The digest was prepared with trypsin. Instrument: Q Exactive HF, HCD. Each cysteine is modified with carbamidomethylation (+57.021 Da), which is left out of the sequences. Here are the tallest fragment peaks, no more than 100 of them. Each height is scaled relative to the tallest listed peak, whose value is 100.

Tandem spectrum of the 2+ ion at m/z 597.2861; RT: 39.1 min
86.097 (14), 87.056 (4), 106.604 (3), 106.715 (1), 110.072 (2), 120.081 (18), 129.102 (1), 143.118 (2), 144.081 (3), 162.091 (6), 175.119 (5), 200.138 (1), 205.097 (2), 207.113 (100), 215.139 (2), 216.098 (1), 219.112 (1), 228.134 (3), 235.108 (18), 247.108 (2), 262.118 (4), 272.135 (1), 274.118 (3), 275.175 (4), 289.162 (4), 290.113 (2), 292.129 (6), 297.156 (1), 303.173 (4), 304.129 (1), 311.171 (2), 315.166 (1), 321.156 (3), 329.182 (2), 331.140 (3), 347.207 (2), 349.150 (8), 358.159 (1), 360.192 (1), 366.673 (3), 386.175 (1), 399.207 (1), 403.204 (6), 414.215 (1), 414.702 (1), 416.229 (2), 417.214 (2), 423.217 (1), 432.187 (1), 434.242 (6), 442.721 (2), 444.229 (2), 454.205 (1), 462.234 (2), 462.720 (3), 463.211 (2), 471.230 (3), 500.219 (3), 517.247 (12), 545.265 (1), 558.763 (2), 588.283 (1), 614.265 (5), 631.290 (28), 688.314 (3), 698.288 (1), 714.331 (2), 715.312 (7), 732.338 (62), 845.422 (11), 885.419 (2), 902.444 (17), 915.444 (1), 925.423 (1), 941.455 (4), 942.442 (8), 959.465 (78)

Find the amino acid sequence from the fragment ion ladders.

With a charge of 2+, the precursor at m/z 597.2861 amounts to 1192.558 Da as a neutral molecule.

Reading from the C-terminal end, the y series starts at water plus a proton (19.018):
y1 175.119: +156.101 = R
y2 289.162: +114.043 = N
y3 403.204: +114.042 = N
y4 517.247: +114.043 = N
y5 631.290: +114.043 = N
y6 732.338: +101.048 = T
y7 845.422: +113.084 = L/I
y8 902.444: +57.022 = G
y9 959.465: +57.021 = G
Gap between the last y ion and the whole peptide (MH+): 234.10 = a gap that fits A + Y, or F + S, or H + P (order open)

With a proton (1.007) as the starting point, the b ladder from the N-terminus reads:
b2 235.108: +234.101 = a gap that fits A + Y, or F + S, or H + P (order open)
b3 292.129: +57.021 = G
b4 349.150: +57.021 = G
b5 462.234: +113.084 = L/I

So far the sequence reads <234.101>GGLTNNNNR, with masses in place of the unread parts. Read L as L or I.

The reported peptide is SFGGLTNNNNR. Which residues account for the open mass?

Gap 234.101 -> SF (234.100)
The peptide's calculated mass is 1192.558 Da.

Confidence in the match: secure, 99%
Fragment matches:
| m/z | ion |
|---|---|
| 86.097 | imm L/I |
| 87.056 | imm N |
| 120.081 | imm F |
| 175.119 | y(1)+ |
| 205.097 | internal FG |
| 207.113 | a(2)+ |
| 215.139 | internal LT |
| 216.098 | internal TN |
| 228.134 | internal GGL |
| 235.108 | b(2)+ |
| 262.118 | internal FGG |
| 272.135 | y(2)-NH3+ |
| 274.118 | b(3)-H2O+ |
| 289.162 | y(2)+ |
| 292.129 | b(3)+ |
| 311.171 | internal LTN-H2O |
| 321.156 | a(4)+ |
| 329.182 | internal LTN |
| 331.140 | b(4)-H2O+ |
| 349.150 | b(4)+ |
| 358.159 | y(6)-NH3++ |
| 366.673 | y(6)++ |
| 386.175 | y(3)-NH3+ |
| 403.204 | y(3)+ |
| 414.702 | y(7)-NH3++ |
| 423.217 | y(7)++ |
| 434.242 | a(5)+ |
| 442.721 | y(8)-H2O++ |
| 462.234 | b(5)+ |
| 471.230 | y(9)-H2O++ |
| 500.219 | y(4)-NH3+ |
| 517.247 | y(4)+ |
| 588.283 | prec-H2O++ |
| 614.265 | y(5)-NH3+ |
| 631.290 | y(5)+ |
| 714.331 | y(6)-H2O+ |
| 715.312 | y(6)-NH3+ |
| 732.338 | y(6)+ |
| 845.422 | y(7)+ |
| 885.419 | y(8)-NH3+ |
| 902.444 | y(8)+ |
| 941.455 | y(9)-H2O+ |
| 942.442 | y(9)-NH3+ |
| 959.465 | y(9)+ |